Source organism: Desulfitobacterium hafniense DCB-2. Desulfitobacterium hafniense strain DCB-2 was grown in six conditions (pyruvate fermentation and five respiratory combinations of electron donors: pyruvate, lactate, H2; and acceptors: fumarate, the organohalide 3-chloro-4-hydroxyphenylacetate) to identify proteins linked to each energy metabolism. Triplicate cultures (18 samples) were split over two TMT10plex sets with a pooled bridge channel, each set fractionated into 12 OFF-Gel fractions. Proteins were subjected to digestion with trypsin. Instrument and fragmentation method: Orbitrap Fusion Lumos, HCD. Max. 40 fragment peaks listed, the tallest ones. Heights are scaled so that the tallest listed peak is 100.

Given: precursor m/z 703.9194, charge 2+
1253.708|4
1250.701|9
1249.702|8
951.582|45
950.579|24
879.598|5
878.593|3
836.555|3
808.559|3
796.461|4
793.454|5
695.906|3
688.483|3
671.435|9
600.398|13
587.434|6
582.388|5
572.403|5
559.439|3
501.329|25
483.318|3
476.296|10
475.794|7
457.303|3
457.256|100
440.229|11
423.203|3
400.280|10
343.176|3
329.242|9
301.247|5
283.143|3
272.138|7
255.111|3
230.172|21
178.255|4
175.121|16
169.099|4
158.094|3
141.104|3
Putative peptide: [TMT6plex]-K[TMT6plex]TFDPANR (fairly high, 95%)
Intensity explained: 52% | Bond coverage: 4 of 7 | From protein: D-lactate dehydrogenase (Cytochrome) (Dhaf_4382, B8FVI5) | Protein's organism: Desulfitobacterium hafniense | Order not shown by the fragments: F3-D4, P5-N7
Fragment assignments: int(PA-CO) = 141.104, y_1-NH3 = 158.094, int(PA) = 169.099, y_1 = 175.121, tag ion = 230.172, y_2-NH3 = 272.138, int(PAN) = 283.143, y_3-NH3 = 343.176, y_4-NH3 = 440.229, y_4 = 457.256, b_4^2+ = 475.794, a_1 = 559.439, b_1 = 587.434, b_2 = 688.483, b_4 = 950.579